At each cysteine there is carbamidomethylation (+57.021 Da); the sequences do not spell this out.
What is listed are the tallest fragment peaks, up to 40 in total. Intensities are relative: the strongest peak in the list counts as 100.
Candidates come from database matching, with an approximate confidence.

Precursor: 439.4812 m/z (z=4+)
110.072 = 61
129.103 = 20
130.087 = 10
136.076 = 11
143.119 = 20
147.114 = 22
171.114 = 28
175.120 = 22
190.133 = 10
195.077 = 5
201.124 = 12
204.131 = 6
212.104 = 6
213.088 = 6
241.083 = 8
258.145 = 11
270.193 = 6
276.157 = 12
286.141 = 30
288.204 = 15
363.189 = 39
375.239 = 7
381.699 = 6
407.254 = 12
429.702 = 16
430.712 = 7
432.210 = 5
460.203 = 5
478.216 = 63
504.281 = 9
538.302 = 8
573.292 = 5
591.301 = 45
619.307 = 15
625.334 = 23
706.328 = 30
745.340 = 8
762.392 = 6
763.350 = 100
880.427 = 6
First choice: RIHQESELHSYLSR
Estimated confidence: very strong
Chemical formula: C75H119N25O24
Explained intensity: 24%
Cleavages seen: 8 of 13
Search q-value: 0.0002
From protein: E3 ubiquitin-protein ligase CHIP (STUB1, Q9UNE7)
Location: 154-167
Protein's organism: Homo sapiens
Order taken from the database: R1-I2, Q4-E7, L12-S13
Assigned peaks:
| m/z | ion |
|---|---|
| 110.072 | imm. H |
| 136.076 | imm. Y |
| 175.120 | y1 |
| 204.131 | b3^2 |
| 270.193 | b2 |
| 375.239 | y3 |
| 381.699 | y6^2 |
| 407.254 | b3 |
| 432.210 | b7-NH3^2 |
| 538.302 | y4 |
| 625.334 | y5 |
| 762.392 | y6 |
| 880.427 | b7 |

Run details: Sample source (organism): Homo sapiens. 293T cells transfected with FLAG-DDHD2, treated 24 h with oleic acid, lysed in NP-40; anti-FLAG immunoprecipitation, FLAG peptide elution; LC-MS/MS on Orbitrap Fusion Lumos. Recorded for this sample: strain: 293T; material: cell lysate; genotype: FLAG-DDHD2 overexpression; treatment: oleic acid; extract: anti-FLAG immunoprecipitation. Protease for the digest: trypsin. These are HCD spectra acquired on Orbitrap Fusion Lumos.